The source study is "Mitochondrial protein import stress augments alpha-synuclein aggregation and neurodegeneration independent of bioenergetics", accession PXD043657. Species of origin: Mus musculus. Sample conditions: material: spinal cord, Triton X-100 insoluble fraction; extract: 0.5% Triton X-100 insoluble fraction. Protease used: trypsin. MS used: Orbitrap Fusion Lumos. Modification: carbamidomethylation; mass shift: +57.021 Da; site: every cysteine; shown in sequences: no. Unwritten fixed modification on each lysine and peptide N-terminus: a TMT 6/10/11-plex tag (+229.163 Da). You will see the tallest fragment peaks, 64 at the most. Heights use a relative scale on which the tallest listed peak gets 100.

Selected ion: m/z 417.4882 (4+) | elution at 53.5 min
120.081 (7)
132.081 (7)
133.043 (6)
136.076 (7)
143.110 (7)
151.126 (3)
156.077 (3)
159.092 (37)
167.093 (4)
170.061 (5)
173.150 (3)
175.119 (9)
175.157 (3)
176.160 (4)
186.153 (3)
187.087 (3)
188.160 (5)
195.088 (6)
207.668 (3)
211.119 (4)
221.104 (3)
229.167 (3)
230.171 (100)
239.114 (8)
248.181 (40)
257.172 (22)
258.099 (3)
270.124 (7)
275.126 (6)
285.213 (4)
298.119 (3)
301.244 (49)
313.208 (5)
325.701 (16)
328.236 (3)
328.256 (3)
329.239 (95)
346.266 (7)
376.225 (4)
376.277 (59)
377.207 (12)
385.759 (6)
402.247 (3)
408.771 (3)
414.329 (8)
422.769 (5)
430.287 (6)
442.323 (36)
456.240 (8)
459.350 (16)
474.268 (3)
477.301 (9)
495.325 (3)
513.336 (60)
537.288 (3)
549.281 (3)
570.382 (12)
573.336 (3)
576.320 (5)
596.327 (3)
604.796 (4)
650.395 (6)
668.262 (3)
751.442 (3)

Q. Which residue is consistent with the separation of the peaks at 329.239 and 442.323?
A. The gap is 113.084, which matches leucine or isoleucine (L/I), residue mass 113.084.

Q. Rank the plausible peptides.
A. VIQWCTHHK
Reliability: very strong
Other candidates: none

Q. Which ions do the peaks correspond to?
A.
376.277: y1+ +K
513.336: y2+ +H
257.172: y2++
650.395: y3+ +H
325.701: y3++
751.442: y4+ +T
376.225: y4++
456.240: y5++ +C
549.281: y6++ +W
329.239: b1+ +V
442.323: b2+ +I
570.382: b3+ +Q
495.325: y2-H2O+
604.796: y7-NH3++
301.244: a1+
414.329: a2+
211.119: int TH-CO
221.104: int TH-H2O
239.114: int TH
275.126: int HH
133.043: immonium C(cam)
159.092: immonium W
230.171: cleaved tag